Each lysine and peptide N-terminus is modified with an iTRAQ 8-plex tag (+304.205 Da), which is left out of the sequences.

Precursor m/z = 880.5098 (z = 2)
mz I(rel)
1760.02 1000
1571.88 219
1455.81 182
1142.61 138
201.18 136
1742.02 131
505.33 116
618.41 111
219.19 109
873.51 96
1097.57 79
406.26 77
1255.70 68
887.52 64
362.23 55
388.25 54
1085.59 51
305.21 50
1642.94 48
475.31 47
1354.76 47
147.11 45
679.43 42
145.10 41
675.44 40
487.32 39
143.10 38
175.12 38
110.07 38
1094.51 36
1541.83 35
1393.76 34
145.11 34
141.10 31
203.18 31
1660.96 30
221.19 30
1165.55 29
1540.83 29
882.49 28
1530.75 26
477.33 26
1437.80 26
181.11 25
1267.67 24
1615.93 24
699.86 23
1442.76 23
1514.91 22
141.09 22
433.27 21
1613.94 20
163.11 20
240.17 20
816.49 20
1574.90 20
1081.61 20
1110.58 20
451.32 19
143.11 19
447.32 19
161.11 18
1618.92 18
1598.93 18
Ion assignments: 110.07 -> imm. H | 305.21 -> cleaved tag | 406.26 -> b1+ | 477.33 -> a2+ | 487.32 -> b2-H2O+ | 505.33 -> b2+ | 618.41 -> b3+ | 675.44 -> b4+ | 679.43 -> y3+ | 816.49 -> y4+ | 873.51 -> y5+ | 887.52 -> b6+ | 1081.61 -> b8+ | 1085.59 -> y7+ | 1142.61 -> y8+ | 1255.70 -> y9+ | 1354.76 -> y10+ | 1642.94 -> b10+ | 1760.02 -> parent+
Shortlist:
* TVIGPDGHKEV - 99%
Modifications: only the fixed ones; Theoretical neutral mass: 1759.0090 Da; Explained intensity: 51%; Bond coverage: 8 of 10; Protein: Fibrinogen alpha chain (FGA, P02671); Location: 468-478; Precursor neutral mass: 1759.005 Da; Peptide ends: one end was not made by the enzyme; Residues whose order the peaks leave open: P5-D6, K9-E10

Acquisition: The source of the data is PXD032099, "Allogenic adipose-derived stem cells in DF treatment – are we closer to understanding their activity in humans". The sample material stems from Homo sapiens. Sample details: material: wound scraping; clinical group: neuropathic diabetic foot ulcer. Proteins were cut into peptides with trypsin. Instrument = Q Exactive. Note that fragments of known charge are reported as if singly charged.